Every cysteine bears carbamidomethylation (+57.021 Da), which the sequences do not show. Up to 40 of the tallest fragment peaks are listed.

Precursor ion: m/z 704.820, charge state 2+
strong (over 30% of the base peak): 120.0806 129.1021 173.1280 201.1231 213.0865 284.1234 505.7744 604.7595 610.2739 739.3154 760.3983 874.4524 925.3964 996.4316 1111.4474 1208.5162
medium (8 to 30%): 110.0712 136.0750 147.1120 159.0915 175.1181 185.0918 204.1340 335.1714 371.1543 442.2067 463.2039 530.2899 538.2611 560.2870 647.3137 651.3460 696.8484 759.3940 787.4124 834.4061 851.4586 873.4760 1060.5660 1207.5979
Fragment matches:
ion	m/z
y1	175.1181
y3	463.2039
y4	610.2739
y5	739.3154
y6	925.3964
y7	996.4316
y8	1111.4474
y9	1208.5162
y9++	604.7595
b2	201.1231
a2	173.1280
int SP	185.0918
int PD	213.0865
int PDA	284.1234
int SPDA	371.1543
imm(F)	120.0806
imm(W)	159.0915
Peptide: ISPDAWEFCQR, 99%
PTMs: only the fixed ones
Elemental formula: C62H89N17O19S
Bonds covered: 8 of 10
Source protein: Leucine-rich repeats and immunoglobulin-like domains protein 2 (LRIG2, O94898)
Measured neutral mass: 1407.625 Da
Residues the ladder does not order: I1-S2, C9-Q10

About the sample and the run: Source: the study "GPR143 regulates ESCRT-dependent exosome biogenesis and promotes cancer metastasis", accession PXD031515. The sample is from Homo sapiens. Spectrometer: Q Exactive.